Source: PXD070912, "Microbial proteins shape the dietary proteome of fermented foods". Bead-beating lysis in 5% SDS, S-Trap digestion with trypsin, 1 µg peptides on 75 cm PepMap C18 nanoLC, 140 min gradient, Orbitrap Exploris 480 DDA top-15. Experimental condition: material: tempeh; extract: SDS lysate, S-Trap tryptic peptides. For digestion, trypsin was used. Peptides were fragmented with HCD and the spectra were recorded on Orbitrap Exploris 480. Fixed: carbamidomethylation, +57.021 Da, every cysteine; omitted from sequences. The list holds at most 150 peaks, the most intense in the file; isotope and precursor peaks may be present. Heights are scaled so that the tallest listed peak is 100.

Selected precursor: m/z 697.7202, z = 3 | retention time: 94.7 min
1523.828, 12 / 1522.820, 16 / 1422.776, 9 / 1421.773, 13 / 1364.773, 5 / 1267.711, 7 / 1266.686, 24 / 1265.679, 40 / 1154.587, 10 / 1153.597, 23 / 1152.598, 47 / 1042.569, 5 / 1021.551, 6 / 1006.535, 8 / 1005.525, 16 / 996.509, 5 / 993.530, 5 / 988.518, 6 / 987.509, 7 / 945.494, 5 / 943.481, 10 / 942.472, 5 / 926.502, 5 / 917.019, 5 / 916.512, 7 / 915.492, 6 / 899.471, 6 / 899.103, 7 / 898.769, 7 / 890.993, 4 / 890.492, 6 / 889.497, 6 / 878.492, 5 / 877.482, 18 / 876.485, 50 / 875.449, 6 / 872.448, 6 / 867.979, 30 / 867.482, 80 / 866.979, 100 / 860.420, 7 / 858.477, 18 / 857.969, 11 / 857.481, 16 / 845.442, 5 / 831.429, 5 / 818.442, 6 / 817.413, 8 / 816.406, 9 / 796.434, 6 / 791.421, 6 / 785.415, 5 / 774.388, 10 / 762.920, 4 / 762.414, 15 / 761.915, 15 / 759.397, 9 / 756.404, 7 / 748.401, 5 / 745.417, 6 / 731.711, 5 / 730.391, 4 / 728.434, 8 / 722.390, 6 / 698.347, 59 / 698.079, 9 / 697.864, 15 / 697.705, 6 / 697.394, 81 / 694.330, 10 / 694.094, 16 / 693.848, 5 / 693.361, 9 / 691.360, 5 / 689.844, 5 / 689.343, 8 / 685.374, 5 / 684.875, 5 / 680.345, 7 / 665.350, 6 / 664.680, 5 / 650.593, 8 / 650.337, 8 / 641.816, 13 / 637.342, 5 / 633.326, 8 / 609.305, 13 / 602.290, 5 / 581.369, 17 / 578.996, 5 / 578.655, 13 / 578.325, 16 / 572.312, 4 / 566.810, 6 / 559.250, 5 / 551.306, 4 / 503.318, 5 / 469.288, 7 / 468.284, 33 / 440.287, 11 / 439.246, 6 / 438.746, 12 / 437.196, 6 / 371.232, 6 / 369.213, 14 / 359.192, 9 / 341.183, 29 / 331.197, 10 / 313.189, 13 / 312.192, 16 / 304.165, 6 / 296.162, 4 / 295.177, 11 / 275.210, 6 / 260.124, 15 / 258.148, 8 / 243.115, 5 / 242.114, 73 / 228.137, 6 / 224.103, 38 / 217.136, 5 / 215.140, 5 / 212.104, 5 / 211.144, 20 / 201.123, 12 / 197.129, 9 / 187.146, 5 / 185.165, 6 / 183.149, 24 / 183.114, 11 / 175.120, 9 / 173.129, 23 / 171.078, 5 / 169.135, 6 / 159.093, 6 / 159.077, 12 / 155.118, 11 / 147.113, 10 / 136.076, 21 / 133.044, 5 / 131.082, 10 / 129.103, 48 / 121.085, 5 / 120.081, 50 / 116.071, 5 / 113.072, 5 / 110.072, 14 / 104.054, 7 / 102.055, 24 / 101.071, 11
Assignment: ASTVPLTGVIFEPFEEVKK (0.99)
PTMs: none
Calculated monoisotopic mass: 2090.1300 Da
Measured neutral mass: 2090.139 Da
Order taken from the database: A1-S2, P5-L6, G8-V9, P13-E15, E16-V17
Annotated peaks:
147.113  y1
275.210  y2
503.318  y4
876.485  y7
438.746  y7^2
1005.525  y8
1152.598  y9
1265.679  y10
1421.773  y12
1522.820  y13
761.915  y13^2
866.979  y15^2
916.512  y16^2
159.077  b2
260.124  b3
359.192  b4
129.103  y1-H2O
762.414  y6-NH3
858.477  y7-H2O
987.509  y8-H2O
857.969  y15-H2O^2
242.114  b3-H2O
341.183  b4-H2O
131.082  a2
331.197  a4
169.135  VP-CO internal
173.129  TV-CO internal
183.114  TV-H2O internal
183.149  PL-CO internal
187.146  LT-CO internal
197.129  VP internal
201.123  TV internal
211.144  PL internal
215.140  LT internal
258.148  TGV internal
312.192  PLT internal
369.213  PLTG internal
371.232  LTGV internal
468.284  PLTGV internal
581.369  PLTGVI internal
102.055  imm. E
120.081  imm. F
121.085  imm. F M+1
243.115  b3-H2O M+1
439.246  y7^2 M+1
469.288  PLTGV internal M+1
867.482  y15^2 M+1
867.979  y15^2 M+2
877.482  y7 M+1
878.492  y7 M+2
917.019  y16^2 M+1
988.518  y8-H2O M+1
1006.535  y8 M+1
1153.597  y9 M+1
1266.686  y10 M+1
1422.776  y12 M+1
1523.828  y13 M+1